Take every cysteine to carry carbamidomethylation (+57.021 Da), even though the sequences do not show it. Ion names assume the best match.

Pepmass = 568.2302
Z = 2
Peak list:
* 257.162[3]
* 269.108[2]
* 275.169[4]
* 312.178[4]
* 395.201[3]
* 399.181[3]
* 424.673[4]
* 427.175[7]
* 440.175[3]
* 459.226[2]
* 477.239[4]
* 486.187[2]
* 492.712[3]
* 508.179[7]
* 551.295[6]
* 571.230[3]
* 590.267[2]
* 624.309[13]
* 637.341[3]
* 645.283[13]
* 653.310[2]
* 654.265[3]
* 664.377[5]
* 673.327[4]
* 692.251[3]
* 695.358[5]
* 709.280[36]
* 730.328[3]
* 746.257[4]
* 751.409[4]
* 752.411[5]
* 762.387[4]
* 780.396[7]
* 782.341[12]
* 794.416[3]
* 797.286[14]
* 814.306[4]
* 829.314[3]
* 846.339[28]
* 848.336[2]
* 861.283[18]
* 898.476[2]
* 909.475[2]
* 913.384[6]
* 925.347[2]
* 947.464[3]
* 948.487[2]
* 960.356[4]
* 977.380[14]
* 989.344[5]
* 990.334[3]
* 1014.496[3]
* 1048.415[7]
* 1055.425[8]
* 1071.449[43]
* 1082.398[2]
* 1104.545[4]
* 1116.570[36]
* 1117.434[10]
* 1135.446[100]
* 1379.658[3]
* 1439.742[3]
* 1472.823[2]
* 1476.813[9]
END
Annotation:
- y2 +QK, 275.169
- y6, 709.280
- y7 +H, 846.339
- y8 +M, 977.380
- y9 +A, 1048.415
- b4, 427.175
- b7 +GDM(ox), 746.257
- b8 +D, 861.283
- b9 +Q, 989.344
- y2-H2O, 257.162
- y6-CH4SO, 645.283
- y6-NH3, 692.251
- y7-CH4SO, 782.341
- y7-NH3, 829.314
- y8-CH4SO, 913.384
- y8-NH3, 960.356
- b8-CH4SO, 797.286
- b9-CH4SO, 925.347
- a4, 399.181
- precursor, 1135.446
Peptide: SAMHGDM(ox)DQK, confident, 99%
Mods: oxidation on M7
Elemental formula: C43H70N14O18S2
Monoisotopic mass: 1134.4434 Da
Intensity explained: 54%
Protein match: Eukaryotic initiation factor 4A-I (Eif4a1, P60843)
Neutral mass: 1134.446 Da
Order not fixed by the main ion series: G5-M7

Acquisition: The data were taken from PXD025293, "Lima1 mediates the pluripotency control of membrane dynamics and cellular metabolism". Sample: Mus musculus. Conditions of this sample: treatment: proximity-dependent biotinylation of Lima1 interactors; extract: anti-biotin antibody enrichment of biotinylated peptides. The proteins underwent trypsin digestion. Spectra from timsTOF Pro. The peak lists were processed by MaxQuant, which moves fragments of known charge to their 1+ m/z.